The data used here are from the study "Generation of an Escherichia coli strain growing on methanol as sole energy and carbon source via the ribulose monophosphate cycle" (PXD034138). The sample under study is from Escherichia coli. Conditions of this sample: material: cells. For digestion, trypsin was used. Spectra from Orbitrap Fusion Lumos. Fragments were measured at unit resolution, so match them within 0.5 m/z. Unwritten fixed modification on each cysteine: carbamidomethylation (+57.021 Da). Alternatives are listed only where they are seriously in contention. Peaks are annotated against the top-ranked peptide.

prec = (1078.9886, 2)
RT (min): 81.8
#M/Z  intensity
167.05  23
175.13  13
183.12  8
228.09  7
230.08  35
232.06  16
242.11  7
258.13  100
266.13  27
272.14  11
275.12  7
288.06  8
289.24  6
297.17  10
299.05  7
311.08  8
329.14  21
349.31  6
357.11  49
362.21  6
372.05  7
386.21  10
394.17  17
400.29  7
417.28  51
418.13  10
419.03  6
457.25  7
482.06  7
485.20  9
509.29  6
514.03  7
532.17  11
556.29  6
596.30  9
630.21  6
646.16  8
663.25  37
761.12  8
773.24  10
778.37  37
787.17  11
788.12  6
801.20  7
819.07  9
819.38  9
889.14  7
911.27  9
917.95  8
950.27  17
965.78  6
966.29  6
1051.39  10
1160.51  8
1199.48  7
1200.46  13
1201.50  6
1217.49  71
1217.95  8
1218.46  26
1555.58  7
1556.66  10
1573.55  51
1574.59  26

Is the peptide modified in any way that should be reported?
No.

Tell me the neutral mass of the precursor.
M = (m/z − 1.00728) × 2 = 2155.963 Da.

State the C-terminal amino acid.
Residue: arginine (R).

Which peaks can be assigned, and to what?
y1 175.13, b3 228.09, y2-NH3 272.14, a4 297.17, y3-NH3 400.29, y3 417.28, y3 M+1 418.13, a5 457.25, b5 485.20, y4 532.17, a6 556.29, y5-NH3 646.16, y5 663.25, y6-NH3 761.12, y6 778.37, y15^2 787.17, y8 950.27, y10 1160.51, y11-H2O 1199.48, y11-NH3 1200.46, y11-NH3 M+1 1201.50, y11 1217.49, y15-H2O 1555.58, y15-NH3 1556.66, y15 1573.55, y15 M+1 1574.59

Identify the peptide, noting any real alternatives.
AGVPCVPGSDGPLGDDMDKNR (confident)

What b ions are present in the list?
b3 and b5.

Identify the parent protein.
Biotin carboxylase (accC, Q8X9B6), residues 126 to 146.